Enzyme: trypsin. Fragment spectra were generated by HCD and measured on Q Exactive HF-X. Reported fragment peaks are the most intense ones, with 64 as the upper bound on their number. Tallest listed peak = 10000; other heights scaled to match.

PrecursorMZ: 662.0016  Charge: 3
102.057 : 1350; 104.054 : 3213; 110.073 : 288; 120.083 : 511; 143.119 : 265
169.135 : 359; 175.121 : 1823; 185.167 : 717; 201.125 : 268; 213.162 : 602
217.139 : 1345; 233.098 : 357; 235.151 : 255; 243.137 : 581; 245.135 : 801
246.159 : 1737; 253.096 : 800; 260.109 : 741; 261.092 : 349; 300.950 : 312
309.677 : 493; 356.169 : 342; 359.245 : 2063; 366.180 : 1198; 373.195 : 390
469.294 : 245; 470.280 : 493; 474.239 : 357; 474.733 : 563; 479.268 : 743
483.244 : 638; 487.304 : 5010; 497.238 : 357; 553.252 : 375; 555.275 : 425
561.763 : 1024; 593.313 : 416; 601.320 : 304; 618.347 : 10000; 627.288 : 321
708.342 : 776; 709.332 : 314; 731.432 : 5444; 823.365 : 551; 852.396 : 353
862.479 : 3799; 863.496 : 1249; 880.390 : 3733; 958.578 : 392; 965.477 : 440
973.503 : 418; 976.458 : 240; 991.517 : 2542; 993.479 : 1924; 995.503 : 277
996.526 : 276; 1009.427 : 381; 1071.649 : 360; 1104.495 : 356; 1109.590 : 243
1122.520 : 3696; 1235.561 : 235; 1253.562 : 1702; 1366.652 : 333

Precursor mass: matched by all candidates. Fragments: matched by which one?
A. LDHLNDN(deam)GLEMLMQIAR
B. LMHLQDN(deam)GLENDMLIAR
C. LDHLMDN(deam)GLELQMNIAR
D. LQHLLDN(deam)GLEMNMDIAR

A
The counts of b and y ions that match are 22 for A, 4 for B, 5 for C and 3 for D.

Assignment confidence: 98%
Assignments: 102.057 imm. E, 104.054 imm. M, 110.073 imm. H, 175.121 y1, 201.125 a2, 217.139 internal ML-CO, 233.098 internal EM-CO, 243.137 internal LE, 245.135 internal ML, 246.159 y2, 253.096 internal DH, 260.109 internal MQ, 261.092 internal EM, 309.677 y5^2+, 359.245 y3, 366.180 b3, 373.195 internal LMQ, 469.294 y4-H2O, 470.280 y4-NH3, 479.268 b4, 487.304 y4, 497.238 b9^2+, 553.252 b10-NH3^2+, 561.763 b10^2+, 593.313 b5, 601.320 y5-NH3, 618.347 y5, 627.288 b11^2+, 708.342 b6, 731.432 y6, 823.365 b7, 852.396 a8, 862.479 y7, 880.390 b8, 965.477 a9, 973.503 y8-H2O, 976.458 b9-NH3, 991.517 y8, 993.479 b9, 1122.520 b10, 1235.561 b11-H2O, 1253.562 b11, 1366.652 b12